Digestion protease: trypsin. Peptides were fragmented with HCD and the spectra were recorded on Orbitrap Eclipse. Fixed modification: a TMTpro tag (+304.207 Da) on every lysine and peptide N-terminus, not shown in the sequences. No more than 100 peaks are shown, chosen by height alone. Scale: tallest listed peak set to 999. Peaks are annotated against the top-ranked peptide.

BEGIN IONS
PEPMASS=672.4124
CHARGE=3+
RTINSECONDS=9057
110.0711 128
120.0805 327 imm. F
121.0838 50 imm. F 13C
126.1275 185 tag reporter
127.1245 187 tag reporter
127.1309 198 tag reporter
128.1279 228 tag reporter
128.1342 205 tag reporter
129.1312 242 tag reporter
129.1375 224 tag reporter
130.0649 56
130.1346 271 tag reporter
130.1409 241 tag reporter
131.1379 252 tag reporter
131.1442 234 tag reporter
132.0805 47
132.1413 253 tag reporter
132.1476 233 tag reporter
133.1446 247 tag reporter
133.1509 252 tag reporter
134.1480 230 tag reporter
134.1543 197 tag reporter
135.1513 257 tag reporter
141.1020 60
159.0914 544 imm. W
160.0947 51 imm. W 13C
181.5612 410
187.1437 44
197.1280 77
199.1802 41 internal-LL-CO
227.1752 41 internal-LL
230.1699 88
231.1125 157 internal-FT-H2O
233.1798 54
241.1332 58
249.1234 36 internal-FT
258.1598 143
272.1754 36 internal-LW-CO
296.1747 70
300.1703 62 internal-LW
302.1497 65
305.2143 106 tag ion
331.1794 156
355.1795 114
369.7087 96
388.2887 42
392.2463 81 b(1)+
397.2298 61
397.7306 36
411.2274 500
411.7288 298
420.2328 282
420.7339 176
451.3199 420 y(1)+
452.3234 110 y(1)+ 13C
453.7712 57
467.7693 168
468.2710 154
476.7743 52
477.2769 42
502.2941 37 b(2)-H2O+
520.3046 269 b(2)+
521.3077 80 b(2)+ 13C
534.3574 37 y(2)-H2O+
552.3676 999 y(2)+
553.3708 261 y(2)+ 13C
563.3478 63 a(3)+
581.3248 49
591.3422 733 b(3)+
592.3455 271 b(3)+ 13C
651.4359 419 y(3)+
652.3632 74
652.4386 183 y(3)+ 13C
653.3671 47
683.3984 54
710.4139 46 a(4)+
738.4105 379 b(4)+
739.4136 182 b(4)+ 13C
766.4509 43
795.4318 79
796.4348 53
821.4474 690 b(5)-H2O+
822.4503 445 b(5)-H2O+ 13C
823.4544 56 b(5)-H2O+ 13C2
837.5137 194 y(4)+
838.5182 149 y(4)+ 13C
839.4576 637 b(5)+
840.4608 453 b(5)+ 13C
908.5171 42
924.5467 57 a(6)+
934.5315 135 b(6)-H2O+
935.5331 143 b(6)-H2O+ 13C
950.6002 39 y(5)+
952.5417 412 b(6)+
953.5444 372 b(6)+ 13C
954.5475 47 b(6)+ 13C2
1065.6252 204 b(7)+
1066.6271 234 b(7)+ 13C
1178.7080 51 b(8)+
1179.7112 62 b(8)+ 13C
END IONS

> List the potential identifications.
1) SQAFTLLLWVTK, probability 99%